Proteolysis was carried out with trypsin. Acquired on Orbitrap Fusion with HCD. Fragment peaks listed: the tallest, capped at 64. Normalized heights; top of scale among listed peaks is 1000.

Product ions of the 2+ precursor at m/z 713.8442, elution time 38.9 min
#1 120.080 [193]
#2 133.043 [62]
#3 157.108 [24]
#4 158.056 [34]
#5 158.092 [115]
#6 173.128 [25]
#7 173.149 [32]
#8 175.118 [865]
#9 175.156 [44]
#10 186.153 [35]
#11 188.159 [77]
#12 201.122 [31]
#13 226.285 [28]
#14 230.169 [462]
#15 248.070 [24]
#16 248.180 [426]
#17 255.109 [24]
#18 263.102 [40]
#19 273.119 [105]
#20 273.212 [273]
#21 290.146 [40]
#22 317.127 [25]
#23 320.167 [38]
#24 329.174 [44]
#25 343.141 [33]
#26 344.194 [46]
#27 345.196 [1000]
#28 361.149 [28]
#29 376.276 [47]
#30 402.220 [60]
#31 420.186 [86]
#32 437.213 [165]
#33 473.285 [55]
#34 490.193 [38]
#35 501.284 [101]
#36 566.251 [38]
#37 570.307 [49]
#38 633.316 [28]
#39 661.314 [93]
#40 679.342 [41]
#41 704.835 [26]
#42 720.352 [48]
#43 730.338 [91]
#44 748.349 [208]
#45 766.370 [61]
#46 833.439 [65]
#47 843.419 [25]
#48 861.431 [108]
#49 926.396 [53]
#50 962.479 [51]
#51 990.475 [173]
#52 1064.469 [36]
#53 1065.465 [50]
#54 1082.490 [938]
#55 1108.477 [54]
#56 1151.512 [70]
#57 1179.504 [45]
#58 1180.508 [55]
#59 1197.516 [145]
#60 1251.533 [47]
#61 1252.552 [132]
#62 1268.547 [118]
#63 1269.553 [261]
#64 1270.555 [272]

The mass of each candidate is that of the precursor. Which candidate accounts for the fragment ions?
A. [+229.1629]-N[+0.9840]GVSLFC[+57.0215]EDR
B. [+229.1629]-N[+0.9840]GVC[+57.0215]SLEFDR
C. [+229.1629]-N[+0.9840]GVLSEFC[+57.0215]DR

B

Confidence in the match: 99%
Ion assignments:
120.080 immonium F
133.043 immonium C(cam)
157.108 y1-H2O
158.092 y1-NH3
173.128 internal SL-CO
175.118 y1
201.122 internal SL
230.169 tag ion
248.070 internal C[+57.0215]S
263.102 internal FD
273.119 y2-NH3
290.146 y2
317.127 internal GVC[+57.0215]
345.196 b1
402.220 b2
420.186 y3-NH3
437.213 y3
473.285 a3
490.193 internal C[+57.0215]SLE
501.284 b3
566.251 y4
661.314 b4
679.342 y5
704.835 p-H2O 2+
720.352 a5
730.338 b5-H2O
748.349 b5
766.370 y6
833.439 a6
843.419 b6-H2O
861.431 b6
926.396 y7
962.479 a7
990.475 b7
1064.469 y9-H2O
1065.465 y9-NH3
1082.490 y9
1252.552 b9